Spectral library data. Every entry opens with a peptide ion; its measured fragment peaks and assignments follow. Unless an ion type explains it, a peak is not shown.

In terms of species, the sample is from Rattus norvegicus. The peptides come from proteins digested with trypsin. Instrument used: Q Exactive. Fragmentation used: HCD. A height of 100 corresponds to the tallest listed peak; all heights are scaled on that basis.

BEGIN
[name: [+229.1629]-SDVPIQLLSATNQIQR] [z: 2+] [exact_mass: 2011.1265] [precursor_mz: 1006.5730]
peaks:
101.071 2 Q immonium
175.119 12 y1
230.170 25 intact tag
286.150 2 y2-NH3
289.206 3 a1
317.203 6 b1
339.202 7 PIQ internal
432.229 100 b2
503.300 11 a3
531.297 27 b3
544.320 3 y4
628.348 10 b4
713.436 4 a5
741.434 3 b5
830.449 4 y7
869.488 9 b6
917.475 10 y8
998.051 3 precursor-NH3²⁺
1030.563 7 y9
1095.655 3 b8
1143.637 7 y10
1271.698 7 y11
1384.776 7 y12
1464.804 3 y13-NH3
1481.842 57 y13
1580.912 15 y14
END
Est. probability: 0.99

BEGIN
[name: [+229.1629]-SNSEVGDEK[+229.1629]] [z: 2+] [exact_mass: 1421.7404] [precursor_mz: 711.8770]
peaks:
202.081 3 NS internal
230.170 100 intact tag
289.208 10 a1
317.202 22 b1
376.276 35 y1
403.250 5 a2
431.245 20 b2
487.309 11 y2-H2O
490.282 12 a3
505.318 84 y2
518.278 13 b3
619.326 21 a4
620.344 13 y3
647.320 55 b4
677.365 33 y4
702.872 27 precursor-H2O²⁺
718.394 4 a5
746.391 25 b5
776.435 25 y5
803.409 10 b6
918.435 68 b7
992.510 10 y7
1019.484 2 a8
1047.479 10 b8
1106.549 13 y8
END
Est. probability: 0.99

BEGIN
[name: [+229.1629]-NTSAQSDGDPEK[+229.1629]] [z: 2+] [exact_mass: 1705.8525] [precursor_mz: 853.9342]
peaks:
230.170 35 intact tag
344.213 14 b1
376.275 23 y1
417.264 4 a2
445.261 11 b2
505.316 3 y2
532.291 12 b3
602.371 100 y3
603.329 5 b4
731.387 13 b5
774.418 14 y5
933.440 16 b7
976.472 5 y7
990.467 3 b8
1105.494 44 b9
END
Est. probability: 0.99

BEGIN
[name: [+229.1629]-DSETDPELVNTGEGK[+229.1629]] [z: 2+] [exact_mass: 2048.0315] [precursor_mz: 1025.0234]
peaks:
227.102 9 PE internal
230.170 52 intact tag
345.197 24 b1
376.275 17 y1
404.234 7 a2
432.228 5 b2
433.296 24 y2
533.277 6 a3
561.269 17 b3
562.340 8 y3
619.361 9 y4
662.321 9 b4
720.408 8 y5
777.345 100 b5
834.451 22 y6
933.514 5 y7
1003.436 7 b7
1272.705 9 y10
1273.703 9 y10+i
END
Est. probability: 0.99

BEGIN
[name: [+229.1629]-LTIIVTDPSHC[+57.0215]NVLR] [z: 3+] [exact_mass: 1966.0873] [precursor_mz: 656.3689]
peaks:
110.072 100 H immonium
175.119 40 y1
199.180 6 II-CO internal
227.175 6 II internal
230.170 81 intact tag
288.203 7 y2
315.260 6 a1
343.254 23 b1
444.302 37 b2
482.740 4 y8-H2O²⁺
491.748 17 y8²⁺
501.315 9 y4
529.390 17 a3
539.375 7 b3-H2O
557.386 89 b3
661.345 44 y5
670.470 72 b4
769.534 17 b5
798.405 15 y6
885.432 15 y7
982.486 48 y8
985.607 15 b7
END
Est. probability: 0.99